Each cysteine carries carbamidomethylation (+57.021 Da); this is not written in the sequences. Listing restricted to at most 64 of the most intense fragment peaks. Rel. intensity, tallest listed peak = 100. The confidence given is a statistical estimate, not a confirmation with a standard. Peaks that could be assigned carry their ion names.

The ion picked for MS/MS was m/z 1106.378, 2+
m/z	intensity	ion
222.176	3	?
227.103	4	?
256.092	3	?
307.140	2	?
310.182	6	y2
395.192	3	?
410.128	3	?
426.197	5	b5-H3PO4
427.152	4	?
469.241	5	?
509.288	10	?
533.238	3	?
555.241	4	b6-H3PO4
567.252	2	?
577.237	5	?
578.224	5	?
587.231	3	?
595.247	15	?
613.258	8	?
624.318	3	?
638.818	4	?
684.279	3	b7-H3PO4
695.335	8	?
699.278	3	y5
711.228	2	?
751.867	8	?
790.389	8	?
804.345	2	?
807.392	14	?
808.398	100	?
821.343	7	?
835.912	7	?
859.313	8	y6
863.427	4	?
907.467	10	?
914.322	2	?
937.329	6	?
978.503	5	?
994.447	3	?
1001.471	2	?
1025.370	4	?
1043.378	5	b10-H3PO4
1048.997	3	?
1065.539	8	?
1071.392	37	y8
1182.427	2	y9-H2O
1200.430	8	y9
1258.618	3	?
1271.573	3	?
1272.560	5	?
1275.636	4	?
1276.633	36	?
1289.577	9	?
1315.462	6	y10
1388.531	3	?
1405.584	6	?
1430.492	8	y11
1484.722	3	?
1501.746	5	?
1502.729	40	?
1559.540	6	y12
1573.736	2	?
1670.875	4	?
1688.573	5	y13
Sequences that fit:
  GLS[+79.9663]GEEEDDEPDCCNDER[+6.0201]: 0.99
PTMs: phosphorylation on S3 and a heavy SILAC label on R18
Molecular formula: C73[13C]6H121N24O44PS2
Matched intensity: 21%
Cleavages seen: 9 of 17
Taxon: Homo sapiens
Observed mass: 2210.741 Da
Order taken from the database: G1-E5, P11-D12, C14-D16, E17-R18

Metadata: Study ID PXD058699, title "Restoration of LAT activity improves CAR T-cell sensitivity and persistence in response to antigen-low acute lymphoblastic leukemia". Sample species: Homo sapiens. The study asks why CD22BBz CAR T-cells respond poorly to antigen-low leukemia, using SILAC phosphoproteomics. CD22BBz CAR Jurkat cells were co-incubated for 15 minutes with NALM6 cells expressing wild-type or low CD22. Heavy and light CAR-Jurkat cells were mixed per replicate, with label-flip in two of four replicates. Peptides were generated by digestion with trypsin. Spectra were recorded on Q Exactive HF-X using HCD fragmentation.